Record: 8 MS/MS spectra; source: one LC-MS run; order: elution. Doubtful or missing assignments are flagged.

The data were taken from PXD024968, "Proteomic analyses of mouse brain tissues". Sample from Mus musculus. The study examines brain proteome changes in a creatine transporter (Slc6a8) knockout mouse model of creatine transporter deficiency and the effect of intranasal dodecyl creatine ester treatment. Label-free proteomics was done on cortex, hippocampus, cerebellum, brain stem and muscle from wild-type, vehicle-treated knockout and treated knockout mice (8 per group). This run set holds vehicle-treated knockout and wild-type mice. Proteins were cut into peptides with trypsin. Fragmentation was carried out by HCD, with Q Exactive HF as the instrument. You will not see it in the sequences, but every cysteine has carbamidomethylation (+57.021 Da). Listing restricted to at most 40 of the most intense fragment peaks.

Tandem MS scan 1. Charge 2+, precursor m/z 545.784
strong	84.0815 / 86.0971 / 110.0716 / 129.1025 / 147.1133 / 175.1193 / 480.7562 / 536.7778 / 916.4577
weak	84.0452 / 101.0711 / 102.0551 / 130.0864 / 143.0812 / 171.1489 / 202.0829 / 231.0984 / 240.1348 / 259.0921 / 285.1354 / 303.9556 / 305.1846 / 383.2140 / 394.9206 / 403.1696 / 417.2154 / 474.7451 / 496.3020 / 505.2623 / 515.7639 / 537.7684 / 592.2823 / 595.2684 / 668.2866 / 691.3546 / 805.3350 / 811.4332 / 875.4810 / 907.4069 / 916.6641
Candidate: KELSDIAHR with a sodium ion in place of a proton (+21.982 Da); the site is not settled, probability 90%
Interpreted peaks:
mz,ion
84.0815,imm(K-17)
86.0971,imm(L/I)
110.0716,imm(H)
175.1193,y1
383.2140,y3
496.3020,y4
536.7778,precursor-18(2+)
595.2684,b5
811.4332,y7
916.4577,b8

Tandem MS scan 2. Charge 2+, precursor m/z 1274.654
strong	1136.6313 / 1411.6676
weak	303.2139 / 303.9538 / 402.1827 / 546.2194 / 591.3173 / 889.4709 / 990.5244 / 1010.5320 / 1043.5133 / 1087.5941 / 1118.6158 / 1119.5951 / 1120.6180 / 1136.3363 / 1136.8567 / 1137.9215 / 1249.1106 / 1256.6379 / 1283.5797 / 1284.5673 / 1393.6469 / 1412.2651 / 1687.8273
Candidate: no reliable match

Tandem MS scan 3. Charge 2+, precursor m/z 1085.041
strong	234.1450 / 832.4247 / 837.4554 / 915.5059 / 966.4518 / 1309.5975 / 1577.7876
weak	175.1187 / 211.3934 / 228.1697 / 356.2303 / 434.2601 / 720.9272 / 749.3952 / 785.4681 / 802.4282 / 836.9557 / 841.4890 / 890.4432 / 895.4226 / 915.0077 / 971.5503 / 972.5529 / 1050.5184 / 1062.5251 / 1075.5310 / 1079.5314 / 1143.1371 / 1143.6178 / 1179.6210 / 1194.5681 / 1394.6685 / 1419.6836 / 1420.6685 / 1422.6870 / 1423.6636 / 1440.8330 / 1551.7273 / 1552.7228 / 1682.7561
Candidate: FIEDLRSQEATEGTMATLR isolated at M+1, probability 80% / something unlisted, probability 20%
Interpreted peaks:
mz,ion
175.1187,y1
749.3952,y7
832.4247,y15(2+)
1050.5184,y10
1075.5310,precursor-18(2+)
1394.6685,y13
1419.6836,b12

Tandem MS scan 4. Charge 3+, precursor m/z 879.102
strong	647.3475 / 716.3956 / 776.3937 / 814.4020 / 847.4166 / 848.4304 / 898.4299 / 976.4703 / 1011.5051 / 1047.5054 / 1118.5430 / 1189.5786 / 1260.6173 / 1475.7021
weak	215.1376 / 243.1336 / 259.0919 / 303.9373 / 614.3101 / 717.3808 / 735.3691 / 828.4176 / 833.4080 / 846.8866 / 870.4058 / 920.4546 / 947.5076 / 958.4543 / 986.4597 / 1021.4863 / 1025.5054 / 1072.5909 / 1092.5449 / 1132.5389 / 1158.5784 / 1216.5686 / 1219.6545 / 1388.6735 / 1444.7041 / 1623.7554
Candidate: SSM[Oxidation]KTLAYLFSGAAAAAEAESGGGGGKK isolated at M+2, probability 99%
Interpreted peaks:
mz,ion
215.1376,TL internal
614.3101,b11-18(2+)
647.3475,y8
735.3691,b7
776.3937,y9
847.4166,y10
898.4299,b8
920.4546,b19-18(2+)
958.4543,y11-18
976.4703,y11
1011.5051,b9
1047.5054,y12
1092.5449,y24(2+)
1118.5430,y13
1158.5784,b10
1189.5786,y14
1260.6173,y15
1388.6735,y17
1444.7041,b14
1475.7021,y18

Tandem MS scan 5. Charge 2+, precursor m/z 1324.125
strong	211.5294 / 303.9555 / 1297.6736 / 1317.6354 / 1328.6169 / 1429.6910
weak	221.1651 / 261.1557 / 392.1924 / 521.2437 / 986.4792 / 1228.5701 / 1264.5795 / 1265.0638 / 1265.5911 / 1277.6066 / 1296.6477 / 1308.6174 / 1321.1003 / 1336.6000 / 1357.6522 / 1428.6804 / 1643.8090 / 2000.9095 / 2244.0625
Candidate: ERIEAQNQPFDAKTYCFVVDSK isolated at M+2, probability 30% / MAQASGMDPLVDIEDERPKWDNK isolated at M+2, probability 20% / something unlisted, probability 50%
Interpreted peaks (top candidate):
mz,ion
1317.6354,y11
1328.6169,b11

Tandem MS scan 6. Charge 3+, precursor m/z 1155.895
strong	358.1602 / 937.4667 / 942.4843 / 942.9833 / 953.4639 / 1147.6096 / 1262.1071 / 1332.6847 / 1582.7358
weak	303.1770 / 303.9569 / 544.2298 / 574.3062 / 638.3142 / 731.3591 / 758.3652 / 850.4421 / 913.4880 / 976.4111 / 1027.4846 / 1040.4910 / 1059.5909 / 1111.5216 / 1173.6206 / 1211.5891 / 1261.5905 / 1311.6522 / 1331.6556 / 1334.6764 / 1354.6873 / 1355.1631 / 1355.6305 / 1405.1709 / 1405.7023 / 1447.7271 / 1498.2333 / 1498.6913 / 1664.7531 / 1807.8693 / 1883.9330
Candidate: IDEIDATSVTISWEPPELDGGAPLSGYVVEQR with a sodium ion in place of a proton (+21.982 Da) (unlocalised), probability 40% / something unlisted, probability 60%
Interpreted peaks:
mz,ion
303.1770,y2
358.1602,b3
574.3062,y10(2+)
758.3652,b7
850.4421,y7
937.4667,y8
942.4843,y18(2+)
942.9833,y18(2+) M+1
1027.4846,b10-18
1147.6096,y10
1261.5905,y23(2+)
1332.6847,y13
1354.6873,y25(2+)
1405.1709,y26(2+)
1447.7271,y14
1498.2333,y28(2+)
1582.7358,b14
1883.9330,y18

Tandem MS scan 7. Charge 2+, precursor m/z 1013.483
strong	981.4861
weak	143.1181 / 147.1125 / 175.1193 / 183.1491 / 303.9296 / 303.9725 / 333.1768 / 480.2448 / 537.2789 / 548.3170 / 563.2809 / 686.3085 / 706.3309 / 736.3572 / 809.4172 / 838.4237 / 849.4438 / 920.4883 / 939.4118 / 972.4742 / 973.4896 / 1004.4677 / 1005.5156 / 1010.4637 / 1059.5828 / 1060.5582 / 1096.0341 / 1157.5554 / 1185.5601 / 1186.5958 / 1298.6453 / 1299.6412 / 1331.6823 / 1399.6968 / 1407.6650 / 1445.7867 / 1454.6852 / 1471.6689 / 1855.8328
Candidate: unidentified

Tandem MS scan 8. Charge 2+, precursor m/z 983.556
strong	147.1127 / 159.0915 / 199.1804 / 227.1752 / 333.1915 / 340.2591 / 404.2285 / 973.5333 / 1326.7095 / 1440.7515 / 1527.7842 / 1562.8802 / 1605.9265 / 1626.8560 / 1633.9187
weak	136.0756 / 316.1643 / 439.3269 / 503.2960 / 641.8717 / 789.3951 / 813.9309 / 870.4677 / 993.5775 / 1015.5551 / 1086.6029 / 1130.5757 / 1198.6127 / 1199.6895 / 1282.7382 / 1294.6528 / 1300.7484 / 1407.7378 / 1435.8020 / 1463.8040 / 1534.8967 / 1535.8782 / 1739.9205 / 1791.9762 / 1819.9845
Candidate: LLIVSNPVDILTYVAWK and a sodium ion in place of a proton (+21.982 Da), position not fixed by the fragments, probability 90%
Interpreted peaks:
mz,ion
136.0756,imm(Y)
147.1127,y1
159.0915,imm(W)
199.1804,a2
227.1752,b2
316.1643,y2-17
333.1915,y2
340.2591,b3
404.2285,y3
439.3269,b4
503.2960,y4
813.9309,y14(2+)
870.4677,y15(2+)
973.5333,b9
993.5775,y8
1086.6029,b10
1130.5757,y9
1199.6895,b11
1282.7382,b12-18
1300.7484,b12
1326.7095,y11
1440.7515,y12
1463.8040,b13
1527.7842,y13
1562.8802,b14
1605.9265,a15
1626.8560,y14
1633.9187,b15
1739.9205,y15
1819.9845,b16